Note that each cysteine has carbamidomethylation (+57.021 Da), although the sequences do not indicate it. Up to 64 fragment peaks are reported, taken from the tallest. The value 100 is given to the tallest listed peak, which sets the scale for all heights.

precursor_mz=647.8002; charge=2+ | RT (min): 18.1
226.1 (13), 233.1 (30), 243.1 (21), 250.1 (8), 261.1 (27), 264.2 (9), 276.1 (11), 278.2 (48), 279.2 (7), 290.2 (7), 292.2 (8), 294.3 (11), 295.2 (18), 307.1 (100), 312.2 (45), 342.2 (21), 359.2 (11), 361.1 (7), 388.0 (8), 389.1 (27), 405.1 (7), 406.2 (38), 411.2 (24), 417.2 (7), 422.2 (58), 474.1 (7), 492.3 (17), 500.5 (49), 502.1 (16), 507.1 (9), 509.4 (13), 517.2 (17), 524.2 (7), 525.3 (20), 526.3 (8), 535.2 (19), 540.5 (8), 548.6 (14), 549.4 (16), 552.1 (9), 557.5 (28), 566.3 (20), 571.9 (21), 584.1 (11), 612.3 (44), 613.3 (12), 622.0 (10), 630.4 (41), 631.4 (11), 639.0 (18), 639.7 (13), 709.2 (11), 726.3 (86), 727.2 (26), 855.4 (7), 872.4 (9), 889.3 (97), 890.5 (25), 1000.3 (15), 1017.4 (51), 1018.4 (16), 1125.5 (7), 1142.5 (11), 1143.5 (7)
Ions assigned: 312.2 y2+ +HR | 411.2 y3+ +V | 525.3 y4+ +N | 612.3 y5+ +S | 307.1 y5++ | 726.3 y6+ +N | 889.3 y7+ +Y | 1017.4 y8+ +Q | 509.4 y8++ | 566.3 y9++ +N | 278.2 b2+ +YN | 406.2 b3+ +Q | 294.3 y2-H2O+ | 295.2 y2-NH3+ | 872.4 y7-NH3+ | 1000.3 y8-NH3+ | 261.1 b2-NH3+ | 388.0 b3-H2O+ | 389.1 b3-NH3+ | 552.1 b4-NH3+ | 250.1 a2+ | 639.0 prec-H2O++ | 526.3 y4+ 13C | 613.3 y5+ 13C | 727.2 y6+ 13C | 1018.4 y8+ 13C
Putative peptide: YNQYNSNVHR
Est. probability: 99%
Also possible: none close
PTMs: none
Molecular formula: C55H79N19O18
Theoretical neutral mass: 1293.5850 Da
Mass error: +0.6 ppm
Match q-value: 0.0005
From protein: Cysteine desulfurase SufS (sufS, O32164)
Residues: 45-54
Protein's organism: Bacillus subtilis
Peptide ends: one end was not made by the enzyme

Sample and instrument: Organism(s): Bacillus subtilis subsp. subtilis NCIB 3610 = ATCC 6051 = DSM 10. The proteins underwent trypsin digestion. Fragmentation was done with HCD. Fragment tolerance: 0.5 m/z.